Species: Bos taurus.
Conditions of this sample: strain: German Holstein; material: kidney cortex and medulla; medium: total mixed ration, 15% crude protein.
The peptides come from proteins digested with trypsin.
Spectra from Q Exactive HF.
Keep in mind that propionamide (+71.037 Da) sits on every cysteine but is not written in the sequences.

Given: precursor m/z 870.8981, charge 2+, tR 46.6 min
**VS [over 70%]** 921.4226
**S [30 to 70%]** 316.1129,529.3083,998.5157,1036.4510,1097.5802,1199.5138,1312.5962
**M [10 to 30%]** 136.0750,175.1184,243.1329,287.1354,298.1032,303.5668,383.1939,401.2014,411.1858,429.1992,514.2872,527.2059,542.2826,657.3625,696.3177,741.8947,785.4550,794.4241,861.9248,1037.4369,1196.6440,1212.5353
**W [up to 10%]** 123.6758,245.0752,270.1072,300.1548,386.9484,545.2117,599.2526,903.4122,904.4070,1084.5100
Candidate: EN[Deamidated]ALLYDPQSSSSSNK, 0.90
Backbone bonds with an ion: 7 of 15
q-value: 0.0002
Species: Bos taurus
Measured neutral mass: 1739.782 Da
Labelled peaks: 136.0750 (imm. Y); 245.0752 (b2); 298.1032 (b3-18); 300.1548 (int N[Deamidated]AL); 316.1129 (b3); 401.2014 (a4); 411.1858 (b4-18); 429.1992 (b4); 514.2872 (a5); 542.2826 (b5); 696.3177 (y7); 903.4122 (y9-18); 904.4070 (y9-17); 921.4226 (y9); 1036.4510 (y10); 1199.5138 (y11); 1312.5962 (y12)